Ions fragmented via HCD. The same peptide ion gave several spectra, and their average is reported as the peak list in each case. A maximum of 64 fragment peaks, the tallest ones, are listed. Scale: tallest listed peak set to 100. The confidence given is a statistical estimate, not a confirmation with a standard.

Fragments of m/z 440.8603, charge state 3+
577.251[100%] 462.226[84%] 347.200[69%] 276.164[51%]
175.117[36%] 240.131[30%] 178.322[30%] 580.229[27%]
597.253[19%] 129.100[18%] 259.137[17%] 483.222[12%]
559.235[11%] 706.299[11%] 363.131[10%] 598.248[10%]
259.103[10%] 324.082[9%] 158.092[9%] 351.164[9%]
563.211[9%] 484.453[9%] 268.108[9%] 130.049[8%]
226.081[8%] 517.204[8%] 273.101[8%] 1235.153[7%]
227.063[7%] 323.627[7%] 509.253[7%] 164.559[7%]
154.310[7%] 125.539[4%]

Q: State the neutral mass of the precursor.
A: It is 1319.559 Da, since (m/z − 1.00728) × 3 gives that value.

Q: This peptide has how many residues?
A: Residue count: 11.

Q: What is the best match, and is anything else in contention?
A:
#1 EKENNEDDATR (0.99)

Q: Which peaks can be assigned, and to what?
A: 577.251 (y5) | 462.226 (y4) | 347.200 (y3) | 276.164 (y2) | 175.117 (y1) | 240.131 (b2-H2O) | 597.253 (b5-H2O) | 259.137 (y2-NH3) | 559.235 (y5-H2O) | 706.299 (y6) | 598.248 (b5-H2O isotope) | 158.092 (y1-NH3)

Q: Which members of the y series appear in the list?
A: y1, y2, y3, y4, y5 and y6.

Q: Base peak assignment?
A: That peak, m/z 577.251, is y5: the last 5 residues (DDATR), charge 1+.

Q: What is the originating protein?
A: Tail-specific protease (prc, P23865), residues 613 to 623.

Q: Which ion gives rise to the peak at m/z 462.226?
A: m/z 462.226: y4, the last 4 residues (DATR), charge 1+.